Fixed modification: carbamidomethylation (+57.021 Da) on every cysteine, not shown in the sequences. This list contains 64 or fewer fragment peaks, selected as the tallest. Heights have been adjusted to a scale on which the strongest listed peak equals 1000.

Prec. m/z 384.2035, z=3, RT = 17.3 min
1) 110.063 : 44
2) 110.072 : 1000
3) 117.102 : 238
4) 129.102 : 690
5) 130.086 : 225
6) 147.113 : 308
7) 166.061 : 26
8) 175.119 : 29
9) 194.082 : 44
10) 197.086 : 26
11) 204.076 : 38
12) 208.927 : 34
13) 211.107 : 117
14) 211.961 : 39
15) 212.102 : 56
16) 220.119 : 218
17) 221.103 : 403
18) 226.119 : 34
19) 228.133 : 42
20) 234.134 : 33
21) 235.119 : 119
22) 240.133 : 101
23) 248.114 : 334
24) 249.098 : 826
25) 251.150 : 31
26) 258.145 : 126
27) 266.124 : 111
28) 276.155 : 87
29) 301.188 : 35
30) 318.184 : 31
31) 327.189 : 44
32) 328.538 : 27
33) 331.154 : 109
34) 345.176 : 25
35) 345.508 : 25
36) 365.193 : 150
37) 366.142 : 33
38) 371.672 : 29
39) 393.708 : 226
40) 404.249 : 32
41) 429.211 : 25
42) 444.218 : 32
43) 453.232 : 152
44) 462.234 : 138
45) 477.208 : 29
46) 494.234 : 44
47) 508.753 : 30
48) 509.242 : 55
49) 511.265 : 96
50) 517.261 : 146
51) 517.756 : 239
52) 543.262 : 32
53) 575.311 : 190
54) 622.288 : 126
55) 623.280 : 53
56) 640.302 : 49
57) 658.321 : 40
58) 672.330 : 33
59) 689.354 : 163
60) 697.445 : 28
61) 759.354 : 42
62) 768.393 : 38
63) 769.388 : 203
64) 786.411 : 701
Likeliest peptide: VQHPNGNKEK 0.99
Modified residues: none; Precursor error: -0.3 ppm; Intensity explained: 63%; Bond coverage: 7 of 9; Protein: Immunoglobulin heavy constant mu (IGHM, P01871); Position in protein: 90-99; Order not fixed by the main ion series: V1-Q2, G6-N7
Peak annotations:
110.072  immonium H
129.102  y1-H2O
130.086  y1-NH3
147.113  y1
211.107  b2-NH3
212.102  int PN
228.133  b2
235.119  int HP
258.145  y2-H2O
266.124  int QH
276.155  y2
345.176  y6++
365.193  b3
393.708  y7++
404.249  y3
429.211  int GNKE
453.232  y8-H2O++
462.234  y8++
494.234  b9-NH3++
511.265  int PNGNK
517.261  y9-H2O++
517.756  y9-NH3++
575.311  y5
640.302  int PNGNKE
672.330  y6-NH3
689.354  y6
768.393  y7-H2O
769.388  y7-NH3
786.411  y7

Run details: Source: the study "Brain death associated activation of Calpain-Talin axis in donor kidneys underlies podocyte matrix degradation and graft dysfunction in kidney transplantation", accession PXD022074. The biological source of the sample is Homo sapiens. The sample: run type: fraction series; material: kidney cortex biopsy, pooled; fraction: gel slice 10. Proteins were subjected to digestion with trypsin. What were the spectra measured on? Q Exactive HF.